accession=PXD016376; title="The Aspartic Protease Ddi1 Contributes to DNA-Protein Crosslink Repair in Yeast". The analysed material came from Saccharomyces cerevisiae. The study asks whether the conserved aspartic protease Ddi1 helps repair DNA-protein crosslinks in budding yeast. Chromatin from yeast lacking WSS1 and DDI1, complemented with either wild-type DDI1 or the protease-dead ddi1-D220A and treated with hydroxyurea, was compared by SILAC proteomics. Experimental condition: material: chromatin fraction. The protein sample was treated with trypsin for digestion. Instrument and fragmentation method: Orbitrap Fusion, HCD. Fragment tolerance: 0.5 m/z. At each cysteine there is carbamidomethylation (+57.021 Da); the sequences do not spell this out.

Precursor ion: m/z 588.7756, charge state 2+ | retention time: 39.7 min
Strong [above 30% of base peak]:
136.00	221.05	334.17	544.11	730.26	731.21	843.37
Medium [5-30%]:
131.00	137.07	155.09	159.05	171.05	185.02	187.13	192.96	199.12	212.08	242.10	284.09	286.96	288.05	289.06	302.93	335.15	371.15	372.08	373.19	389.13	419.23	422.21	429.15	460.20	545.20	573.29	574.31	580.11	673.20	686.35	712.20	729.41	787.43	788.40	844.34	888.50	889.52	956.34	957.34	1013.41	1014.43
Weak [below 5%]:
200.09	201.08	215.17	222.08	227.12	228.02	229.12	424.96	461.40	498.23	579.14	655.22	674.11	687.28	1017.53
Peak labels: 155.09 y1 | 192.96 a2 | 221.05 b2 | 284.09 y2 | 334.17 b3 | 422.21 y7^2 | 712.20 y6-17 | 729.41 y6 | 843.37 y7 | 844.34 y7 13C | 956.34 y8 | 957.34 y8 13C | 1013.41 y9 | 1014.43 y9 13C
Putative IDs: {"YGLNQMADEK(+8)": "very high, 99%"}
Modified residues: a heavy SILAC label on K10 | Monoisotopic mass: 1175.5372 Da | Organism: Saccharomyces cerevisiae